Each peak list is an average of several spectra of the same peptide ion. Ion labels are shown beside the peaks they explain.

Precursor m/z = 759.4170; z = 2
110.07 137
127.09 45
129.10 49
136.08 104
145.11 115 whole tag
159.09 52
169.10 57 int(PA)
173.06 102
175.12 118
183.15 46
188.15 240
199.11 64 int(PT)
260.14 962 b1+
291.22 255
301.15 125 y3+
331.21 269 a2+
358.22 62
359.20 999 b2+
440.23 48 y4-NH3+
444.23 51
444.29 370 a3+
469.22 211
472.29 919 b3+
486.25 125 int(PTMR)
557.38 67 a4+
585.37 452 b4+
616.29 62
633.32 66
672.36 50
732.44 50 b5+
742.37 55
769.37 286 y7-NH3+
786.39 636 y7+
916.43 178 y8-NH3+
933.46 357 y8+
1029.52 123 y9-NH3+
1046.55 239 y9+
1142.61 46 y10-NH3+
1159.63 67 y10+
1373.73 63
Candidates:
#1 [iTRAQ4plex]-DVILFPTMRPAN [confident, 99%]
Cleavages seen: 6 of 11 | Order taken from the database: P6-R9, P10-N12

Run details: Sample organism: Plasmodium falciparum. Fragmentation: HCD.